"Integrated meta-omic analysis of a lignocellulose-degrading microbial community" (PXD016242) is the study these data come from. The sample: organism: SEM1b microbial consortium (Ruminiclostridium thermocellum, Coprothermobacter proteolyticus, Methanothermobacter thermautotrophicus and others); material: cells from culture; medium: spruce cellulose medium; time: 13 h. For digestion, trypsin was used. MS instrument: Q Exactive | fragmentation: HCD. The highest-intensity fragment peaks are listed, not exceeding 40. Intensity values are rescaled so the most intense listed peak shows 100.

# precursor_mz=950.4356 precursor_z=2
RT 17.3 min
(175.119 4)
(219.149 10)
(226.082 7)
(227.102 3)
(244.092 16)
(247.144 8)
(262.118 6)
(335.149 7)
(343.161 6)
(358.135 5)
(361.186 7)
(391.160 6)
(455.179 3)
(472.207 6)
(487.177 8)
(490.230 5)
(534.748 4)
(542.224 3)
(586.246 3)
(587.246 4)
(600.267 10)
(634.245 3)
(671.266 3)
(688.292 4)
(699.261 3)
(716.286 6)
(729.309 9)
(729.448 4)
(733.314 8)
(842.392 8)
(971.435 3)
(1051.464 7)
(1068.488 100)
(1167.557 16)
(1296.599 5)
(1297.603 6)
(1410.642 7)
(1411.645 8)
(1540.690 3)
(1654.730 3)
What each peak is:
- y1 +R, 175.12
- y2 +C[Carbamidomethyl], 335.15
- y3 +H, 472.21
- y4 +Q, 600.27
- y5 +E, 729.31
- y6 +I, 842.39
- y7 +E, 971.44
- y8 +P, 1068.49
- y8^2, 534.75
- y9 +V, 1167.56
- y10 +E, 1296.60
- y11 +N, 1410.64
- b2 +VF, 247.14
- b3 +N, 361.19
- b4 +E, 490.23
- b6 +NE, 733.31
- y3-NH3, 455.18
- y8-NH3, 1051.46
- b5-NH3, 587.25
- b6-NH3, 716.29
- b12-NH3, 1411.65
- a2, 219.15
- int NE-H2O, 226.08
- int PE, 227.10
- int NE, 244.09
- int FN, 262.12
- int NEV, 343.16
- int NEN, 358.14
- int FNE, 391.16
- int NENE, 487.18
- y10 M+1, 1297.60
Top candidate: VFNENEVPEIEQHC[Carbamidomethyl]R (confidence 0.99)
Modified residues: carbamidomethylation on C14
Chemical formula: C80H122N24O28S
Calculated monoisotopic mass: 1898.8581 Da
Error: -0.8 ppm
Matched intensity: 91%
Backbone bonds with an ion: 13 of 14
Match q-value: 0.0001
Source protein: Tryptophan--tRNA ligase (trpS, A3DD92)
Position in protein: 246-260
Protein's organism: Acetivibrio thermocellus
Precursor neutral mass: 1898.857 Da
Order not shown by the fragments: V1-F2